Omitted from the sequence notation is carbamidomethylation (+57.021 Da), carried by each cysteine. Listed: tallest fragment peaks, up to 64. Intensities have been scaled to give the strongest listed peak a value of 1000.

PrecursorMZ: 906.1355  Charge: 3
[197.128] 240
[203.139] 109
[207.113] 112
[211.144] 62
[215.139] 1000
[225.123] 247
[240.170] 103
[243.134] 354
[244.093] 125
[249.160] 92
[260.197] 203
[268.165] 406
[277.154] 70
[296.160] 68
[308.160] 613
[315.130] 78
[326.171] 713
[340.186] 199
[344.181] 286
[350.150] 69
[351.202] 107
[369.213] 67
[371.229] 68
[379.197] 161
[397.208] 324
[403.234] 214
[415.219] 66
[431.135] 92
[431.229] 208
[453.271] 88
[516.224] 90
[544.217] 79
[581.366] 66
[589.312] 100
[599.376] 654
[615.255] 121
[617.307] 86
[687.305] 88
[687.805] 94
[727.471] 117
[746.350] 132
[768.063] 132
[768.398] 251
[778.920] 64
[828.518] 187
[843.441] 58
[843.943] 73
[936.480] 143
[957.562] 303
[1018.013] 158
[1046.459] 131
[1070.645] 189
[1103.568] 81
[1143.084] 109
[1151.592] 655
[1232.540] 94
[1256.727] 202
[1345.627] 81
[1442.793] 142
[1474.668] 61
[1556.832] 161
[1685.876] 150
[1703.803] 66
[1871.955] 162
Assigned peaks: {"y2+": 260.197, "y5+": 599.376, "y6+": 727.471, "y7+": 828.518, "y8+": 957.562, "y9+": 1070.645, "y10+": 1256.727, "y12+": 1442.793, "y13+": 1556.832, "y13++": 778.920, "y14+": 1685.876, "y14++": 843.441, "y15+": 1871.955, "y15++": 936.480, "y16++": 1018.013, "y19++": 1151.592, "b2+": 243.134, "b3+": 344.181, "b4+": 415.219, "y3-H2O+": 371.229, "y5-H2O+": 581.366, "y19-NH3++": 1143.084, "b2-H2O+": 225.123, "b3-H2O+": 326.171, "b4-H2O+": 397.208, "a2+": 215.139, "internal PL": 211.144, "internal EN": 244.093, "internal LY-CO": 249.160, "internal PGL": 268.165, "internal LY": 277.154, "internal PLE": 340.186, "internal YW": 350.150, "internal PGLY": 431.229, "internal PLEI": 453.271, "internal PGLYW": 617.307, "internal PGLYWE": 746.350, "y14++ isotope": 843.943}
Shortlist:
1) EITAPGLYWENGEWIETKPLEIK | very high, 99%
Calculated monoisotopic mass: 2715.3796 Da
Mass error: +1.9 ppm
Intensity explained: 71%
Cleavages seen: 15 of 22
Organism: Thermoclostridium stercorarium
Neutral mass: 2715.385 Da
Order not shown by the fragments: E1-I2, P5-L7, G12-E13, P19-E21, I22-K23

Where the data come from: The digestion used trypsin. The instrument was Q Exactive, and the fragmentation method was HCD.